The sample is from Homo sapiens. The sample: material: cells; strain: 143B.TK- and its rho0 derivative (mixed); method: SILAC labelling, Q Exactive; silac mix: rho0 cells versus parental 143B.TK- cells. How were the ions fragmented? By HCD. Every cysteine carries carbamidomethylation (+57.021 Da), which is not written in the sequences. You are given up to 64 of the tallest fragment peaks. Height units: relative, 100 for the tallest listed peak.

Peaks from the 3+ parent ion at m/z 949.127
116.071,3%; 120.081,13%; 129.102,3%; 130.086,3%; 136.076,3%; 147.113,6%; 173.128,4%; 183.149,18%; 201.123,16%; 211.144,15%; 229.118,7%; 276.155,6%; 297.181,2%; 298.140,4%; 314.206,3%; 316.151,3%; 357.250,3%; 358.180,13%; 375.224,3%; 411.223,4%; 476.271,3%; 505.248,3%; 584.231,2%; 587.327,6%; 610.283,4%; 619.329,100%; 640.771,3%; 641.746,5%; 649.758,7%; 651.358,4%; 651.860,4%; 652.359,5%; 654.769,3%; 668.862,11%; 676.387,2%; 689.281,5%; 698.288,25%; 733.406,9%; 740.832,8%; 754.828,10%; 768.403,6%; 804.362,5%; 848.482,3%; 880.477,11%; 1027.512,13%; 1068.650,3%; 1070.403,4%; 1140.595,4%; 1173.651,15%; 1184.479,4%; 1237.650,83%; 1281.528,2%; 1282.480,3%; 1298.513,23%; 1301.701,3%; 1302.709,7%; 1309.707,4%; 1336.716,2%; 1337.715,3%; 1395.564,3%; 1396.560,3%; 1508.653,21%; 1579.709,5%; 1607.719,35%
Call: ISILQCHGDCDPLVPLM[Oxidation]FGSLTVEK
Reliability: good
Modified residues: oxidation on M17 | Cleavages seen: 13 of 24 | Source protein: Acyl-protein thioesterase 1 (LYPLA1, O75608) | Location: 164-188 | Protein's organism: Homo sapiens
Peaks accounted for: 147.113 is y1; 276.155 is y2; 375.224 is y3; 476.271 is y4; 676.387 is y6; 733.406 is y7; 880.477 is y8; 1027.512 is y9; 1140.595 is y10; 1237.650 is y11; 619.329 is y11++; 1336.716 is y12; 668.862 is y12++; 201.123 is b2; 314.206 is b3; 129.102 is y1-H2O; 130.086 is y1-NH3; 1173.651 is y11-CH4SO; 587.327 is y11-CH4SO++; 1281.528 is b11-H2O; 173.128 is a2; 183.149 is PL-CO internal; 211.144 is PL internal; 229.118 is VE internal; 358.180 is PLM[Oxidation] internal; 505.248 is PLM[Oxidation]F internal; 120.081 is immonium F